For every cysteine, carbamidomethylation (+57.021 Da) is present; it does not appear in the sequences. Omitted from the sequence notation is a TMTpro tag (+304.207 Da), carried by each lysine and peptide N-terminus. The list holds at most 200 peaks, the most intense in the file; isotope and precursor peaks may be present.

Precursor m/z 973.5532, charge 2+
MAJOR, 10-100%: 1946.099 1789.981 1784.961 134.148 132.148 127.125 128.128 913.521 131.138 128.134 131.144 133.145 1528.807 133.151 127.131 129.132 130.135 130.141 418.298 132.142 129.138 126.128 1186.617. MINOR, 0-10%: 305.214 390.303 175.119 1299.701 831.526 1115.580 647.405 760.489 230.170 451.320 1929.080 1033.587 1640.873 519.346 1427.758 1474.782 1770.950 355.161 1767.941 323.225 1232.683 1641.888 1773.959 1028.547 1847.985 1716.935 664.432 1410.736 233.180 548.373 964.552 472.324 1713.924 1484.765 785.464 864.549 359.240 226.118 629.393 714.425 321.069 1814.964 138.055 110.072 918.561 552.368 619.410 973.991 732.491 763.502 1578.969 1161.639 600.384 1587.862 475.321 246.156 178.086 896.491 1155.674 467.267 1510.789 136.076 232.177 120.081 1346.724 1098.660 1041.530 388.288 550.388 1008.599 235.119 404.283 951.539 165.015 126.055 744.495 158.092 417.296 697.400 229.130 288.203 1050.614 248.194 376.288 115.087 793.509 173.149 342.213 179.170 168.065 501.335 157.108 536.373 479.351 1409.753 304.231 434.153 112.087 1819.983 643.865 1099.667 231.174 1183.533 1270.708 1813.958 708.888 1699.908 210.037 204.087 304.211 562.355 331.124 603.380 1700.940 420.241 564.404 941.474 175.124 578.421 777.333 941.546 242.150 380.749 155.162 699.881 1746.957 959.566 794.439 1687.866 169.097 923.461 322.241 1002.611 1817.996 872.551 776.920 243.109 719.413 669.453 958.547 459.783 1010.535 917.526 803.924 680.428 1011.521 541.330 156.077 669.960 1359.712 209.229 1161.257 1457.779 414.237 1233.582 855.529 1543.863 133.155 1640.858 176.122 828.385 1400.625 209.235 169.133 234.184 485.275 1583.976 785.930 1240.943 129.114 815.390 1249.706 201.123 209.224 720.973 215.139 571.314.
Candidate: ITQLASDQANQILAR
Reliability: near certain, 99%
PTMs: only the fixed ones
Theoretical neutral mass: 1945.0917 Da
Intensity explained: 75%
Backbone bonds with an ion: 14 of 14
Source protein: Kinesin-like protein (LOC103057788, A0A9F2RBL3)
Residues: 453-467
Neutral mass: 1945.092 Da
Order taken from the database: none
Annotation: {"112.087": "immonium R-NH3", "126.128": "tag reporter", "127.125": "tag reporter", "127.131": "tag reporter", "128.128": "tag reporter", "128.134": "tag reporter", "129.114": "immonium R", "129.132": "tag reporter", "129.138": "tag reporter", "130.135": "tag reporter", "130.141": "tag reporter", "131.138": "tag reporter", "131.144": "tag reporter", "132.142": "tag reporter", "132.148": "tag reporter", "133.145": "tag reporter", "133.151": "tag reporter", "133.155": "tag reporter", "134.148": "tag reporter", "157.108": "y1-H2O", "158.092": "y1-NH3", "175.119": "y1", "176.122": "y1+i", "229.130": "y2-NH3", "246.156": "y2", "305.214": "intact tag", "331.124": "SDQ internal", "342.213": "y3-NH3", "359.240": "y3", "390.303": "a1", "414.237": "TQLA internal", "418.298": "b1", "472.324": "y4", "501.335": "b2-H2O", "519.346": "b2", "600.384": "y5", "619.410": "a3", "629.393": "b3-H2O", "647.405": "b3", "697.400": "y6-NH3", "714.425": "y6", "732.491": "a4", "760.489": "b4", "785.464": "y7", "831.526": "b5", "896.491": "y8-NH3", "913.521": "y8", "918.561": "b6", "964.552": "prec-H2O²⁺", "1010.535": "y9-H2O", "1011.521": "y9-NH3", "1028.547": "y9", "1033.587": "b7", "1115.580": "y10", "1161.639": "b8", "1186.617": "y11", "1232.683": "b9", "1299.701": "y12", "1346.724": "b10", "1409.753": "y13-H2O", "1410.736": "y13-NH3", "1427.758": "y13", "1474.782": "b11", "1510.789": "y14-H2O", "1528.807": "y14", "1587.862": "b12", "1700.940": "b13", "1946.099": "prec"}

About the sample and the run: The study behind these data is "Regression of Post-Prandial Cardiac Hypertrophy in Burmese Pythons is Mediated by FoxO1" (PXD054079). Organism(s): Python bivittatus. Conditions of this sample: material: heart ventricle tissue; mixed: pooled feeding timepoints (TMT multiplex). Enzyme used for proteolysis: trypsin. What were the spectra measured on? Q Exactive HF-X. Fragment m/z values are singly charged equivalents where a charge could be assigned, and as recorded otherwise.